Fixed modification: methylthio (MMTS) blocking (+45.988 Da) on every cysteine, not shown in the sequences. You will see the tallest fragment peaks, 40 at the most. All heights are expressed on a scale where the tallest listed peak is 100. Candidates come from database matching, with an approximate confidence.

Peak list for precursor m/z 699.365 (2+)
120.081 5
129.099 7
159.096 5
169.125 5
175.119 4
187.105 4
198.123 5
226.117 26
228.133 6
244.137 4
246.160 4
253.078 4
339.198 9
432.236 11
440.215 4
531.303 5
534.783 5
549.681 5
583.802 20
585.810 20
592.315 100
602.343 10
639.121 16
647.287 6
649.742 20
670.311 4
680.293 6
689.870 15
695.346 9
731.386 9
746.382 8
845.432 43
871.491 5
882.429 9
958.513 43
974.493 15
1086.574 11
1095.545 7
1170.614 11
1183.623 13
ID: VDPQLNEAVWAR (confidence 0.99)
Modified residues: none
Calculated monoisotopic mass: 1396.7099 Da
Explained intensity: 62%
Cleavages seen: 10 of 11
Protein match: 60S ribosomal protein L31 (PSON_ATCC_30995.1.T1330077, A0A8S1R2N6)
Order not fixed by the main ion series: V1-D2
Peak identities: y10 2+ = 592.315, y8 = 958.513, y7 = 845.432, internal PQ = 226.117, y10-NH3 2+ = 583.802, y10 = 1183.623, y3 = 432.236, y9 = 1086.574, y5 = 602.343, y6 = 731.386, internal LN = 228.133, y4 = 531.303, y9-H2O 2+ = 534.783, internal PQ-CO = 198.123, b4 = 440.215, a2 = 187.105, y1 = 175.119, y2 = 246.160

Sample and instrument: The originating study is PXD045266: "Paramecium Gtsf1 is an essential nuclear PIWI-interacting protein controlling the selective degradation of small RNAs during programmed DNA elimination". The specimen is from Paramecium triaurelia. Conditions of this sample: strain: 51; material: whole cells; time: about 1.5 h before onset of autogamy; extract: anti-FLAG immunoprecipitation. Peptides were generated by digestion with trypsin. The measurements were made on LTQ Orbitrap Elite.